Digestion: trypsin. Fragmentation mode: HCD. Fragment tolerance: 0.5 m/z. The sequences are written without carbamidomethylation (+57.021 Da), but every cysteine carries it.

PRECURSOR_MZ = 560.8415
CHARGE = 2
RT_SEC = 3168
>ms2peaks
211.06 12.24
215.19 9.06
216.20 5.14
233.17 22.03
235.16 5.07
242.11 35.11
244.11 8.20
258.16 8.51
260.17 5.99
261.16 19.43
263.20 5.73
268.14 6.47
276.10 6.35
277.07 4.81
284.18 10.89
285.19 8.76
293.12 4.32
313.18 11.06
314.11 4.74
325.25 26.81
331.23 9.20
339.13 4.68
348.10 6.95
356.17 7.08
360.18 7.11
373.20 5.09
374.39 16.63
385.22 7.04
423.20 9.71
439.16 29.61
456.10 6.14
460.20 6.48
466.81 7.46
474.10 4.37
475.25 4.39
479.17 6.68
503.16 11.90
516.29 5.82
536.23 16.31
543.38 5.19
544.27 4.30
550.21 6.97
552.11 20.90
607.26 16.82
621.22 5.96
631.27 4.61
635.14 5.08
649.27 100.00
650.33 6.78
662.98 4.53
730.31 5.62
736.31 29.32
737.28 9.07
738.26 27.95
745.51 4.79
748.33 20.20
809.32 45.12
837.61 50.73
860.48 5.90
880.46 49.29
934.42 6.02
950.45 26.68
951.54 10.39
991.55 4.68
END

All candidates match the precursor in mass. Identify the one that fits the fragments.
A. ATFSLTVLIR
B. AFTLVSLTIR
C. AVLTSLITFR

Option C. b and y ion matches: 2 for A, 0 for B and 9 for C.

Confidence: 99%
Ions assigned:
284.18  b3
325.25  y5^2
385.22  b4
423.20  y3
536.23  y4
631.27  y5-18
649.27  y5
650.33  y5 isotope
736.31  y6
737.28  y6 isotope
837.61  y7
950.45  y8
951.54  y8 isotope